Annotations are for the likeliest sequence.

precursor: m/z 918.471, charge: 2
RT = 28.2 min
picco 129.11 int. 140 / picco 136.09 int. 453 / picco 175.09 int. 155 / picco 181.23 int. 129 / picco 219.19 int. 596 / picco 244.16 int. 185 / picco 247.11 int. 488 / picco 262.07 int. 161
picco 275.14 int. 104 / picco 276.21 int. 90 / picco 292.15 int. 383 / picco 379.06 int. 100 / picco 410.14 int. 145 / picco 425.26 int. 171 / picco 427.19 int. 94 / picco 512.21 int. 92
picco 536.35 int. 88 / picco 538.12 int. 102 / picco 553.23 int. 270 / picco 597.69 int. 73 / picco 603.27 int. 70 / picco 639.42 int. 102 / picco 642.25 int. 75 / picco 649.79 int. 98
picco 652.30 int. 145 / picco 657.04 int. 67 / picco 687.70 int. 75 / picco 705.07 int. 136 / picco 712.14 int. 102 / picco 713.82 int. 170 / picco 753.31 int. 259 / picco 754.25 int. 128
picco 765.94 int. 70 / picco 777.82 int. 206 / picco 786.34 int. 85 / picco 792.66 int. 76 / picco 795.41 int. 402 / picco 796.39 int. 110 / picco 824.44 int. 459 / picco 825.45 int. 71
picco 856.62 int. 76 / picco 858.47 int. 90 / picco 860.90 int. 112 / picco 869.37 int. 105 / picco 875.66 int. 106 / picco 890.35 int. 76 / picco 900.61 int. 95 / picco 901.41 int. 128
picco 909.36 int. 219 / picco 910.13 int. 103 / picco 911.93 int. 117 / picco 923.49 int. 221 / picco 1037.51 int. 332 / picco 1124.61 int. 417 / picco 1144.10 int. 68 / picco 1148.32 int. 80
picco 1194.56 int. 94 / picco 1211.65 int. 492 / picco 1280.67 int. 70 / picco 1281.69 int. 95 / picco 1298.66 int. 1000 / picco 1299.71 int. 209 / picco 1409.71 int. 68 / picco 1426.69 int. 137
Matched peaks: 175.09 = y1 +R, 262.07 = y2 +S, 425.26 = y3 +Y, 553.23 = y4 +K, 652.30 = y5 +V, 753.31 = y6 +T, 824.44 = y7 +A, 923.49 = y8 +V, 1037.51 = y9 +N, 1124.61 = y10 +S, 1211.65 = y11 +S, 1298.66 = y12 +S, 649.79 = y12++, 1426.69 = y13 +Q, 713.82 = y13++, 795.41 = y14++ +Y, 247.11 = b2 +FV, 410.14 = b3 +Y, 538.12 = b4 +Q, 244.16 = y2-H2O, 1194.56 = y11-NH3, 1280.67 = y12-H2O, 1281.69 = y12-NH3, 1409.71 = y13-NH3, 786.34 = y14-H2O++, 219.19 = a2, 909.36 = precursor-H2O++, 136.09 = imm(Y), 754.25 = y6 13C, 825.45 = y7 13C, 1299.71 = y12 13C
Peptide matches:
1. FVYQSSSNVATVKYSR - very high
PTMs: none
Molecular formula: C82H126N22O26
Calculated monoisotopic mass: 1834.9214 Da
Bond coverage: 14 of 15
Observed mass: 1834.927 Da
Stretches of unproven order: F1-V2

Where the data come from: Sample species: Sus scrofa domesticus. Recorded for this sample: strain: Duroc; material: seminal plasma extracellular vesicles; method: nano-LC C18, Orbitrap Fusion Lumos, positive mode, data-dependent acquisition. Enzymatic digestion was performed using trypsin. Spectra were acquired by HCD fragmentation. Fragments were measured at unit resolution, so match them within 0.5 m/z.